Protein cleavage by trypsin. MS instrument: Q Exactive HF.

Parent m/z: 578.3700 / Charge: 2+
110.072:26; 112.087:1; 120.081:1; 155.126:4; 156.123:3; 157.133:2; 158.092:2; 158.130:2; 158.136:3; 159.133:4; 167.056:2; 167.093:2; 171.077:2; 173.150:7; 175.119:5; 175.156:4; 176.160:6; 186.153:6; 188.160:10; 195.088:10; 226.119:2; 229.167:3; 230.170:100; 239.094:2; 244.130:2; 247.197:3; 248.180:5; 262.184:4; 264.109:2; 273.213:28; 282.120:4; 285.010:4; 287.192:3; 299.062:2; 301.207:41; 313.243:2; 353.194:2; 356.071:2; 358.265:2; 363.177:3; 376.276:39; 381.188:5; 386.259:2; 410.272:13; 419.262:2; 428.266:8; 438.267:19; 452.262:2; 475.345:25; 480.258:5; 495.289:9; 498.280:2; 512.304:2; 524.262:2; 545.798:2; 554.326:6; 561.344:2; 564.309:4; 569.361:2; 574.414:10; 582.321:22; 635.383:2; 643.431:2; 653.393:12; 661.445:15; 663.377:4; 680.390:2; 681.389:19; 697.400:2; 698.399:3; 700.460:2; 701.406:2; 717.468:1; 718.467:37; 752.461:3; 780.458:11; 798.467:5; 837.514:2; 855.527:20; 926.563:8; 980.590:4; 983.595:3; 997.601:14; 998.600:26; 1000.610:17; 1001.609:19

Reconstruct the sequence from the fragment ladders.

A neutral mass of 1154.725 Da follows from the precursor at m/z 578.3700 with charge 2+.

y series, read from the C-terminus, starting from water plus a proton (19.018):
y1 376.276: +357.258 = K(+229.16)
y2 475.345: +99.069 = V
y3 574.414: +99.069 = V
y4 661.445: +87.031 = S
y5 718.467: +57.022 = G
y6 855.527: +137.060 = H
Delta mass, final y ion to intact peptide (MH+): 300.21 = A with the terminal +229.16

b ions in order from the N-terminus, measured from a proton (1.007):
b1 301.207: +300.200 = A with the terminal +229.16
b2 438.267: +137.060 = H
b3 495.289: +57.022 = G
b4 582.321: +87.032 = S
b5 681.389: +99.068 = V
b6 780.458: +99.069 = V
Step from the last b ion to MH+ less water: 357.26 = K(+229.16)

The spectrum matches [+229.1629]-AHGSVVK[+229.1629], whose calculated mass is 1154.718 Da.

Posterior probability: 99%
Fragment ions: 110.072 [H immonium] | 167.093 [int. HG-CO] | 195.088 [int. HG] | 226.119 [int. GSV-H2O] | 230.170 [intact tag] | 244.130 [int. GSV] | 264.109 [int. HGS-H2O] | 273.213 [a1] | 282.120 [int. HGS] | 301.207 [b1] | 358.265 [y1-H2O] | 376.276 [y1] | 381.188 [int. HGSV] | 410.272 [a2] | 419.262 [y6-H2O²⁺] | 428.266 [y6²⁺] | 438.267 [b2] | 475.345 [y2] | 495.289 [b3] | 554.326 [a4] | 564.309 [b4-H2O] | 569.361 [precursor-H2O²⁺] | 574.414 [y3] | 582.321 [b4] | 643.431 [y4-H2O] | 653.393 [a5] | 661.445 [y4] | 663.377 [b5-H2O] | 681.389 [b5] | 700.460 [y5-H2O] | 718.467 [y5] | 752.461 [a6] | 780.458 [b6] | 837.514 [y6-H2O] | 855.527 [y6]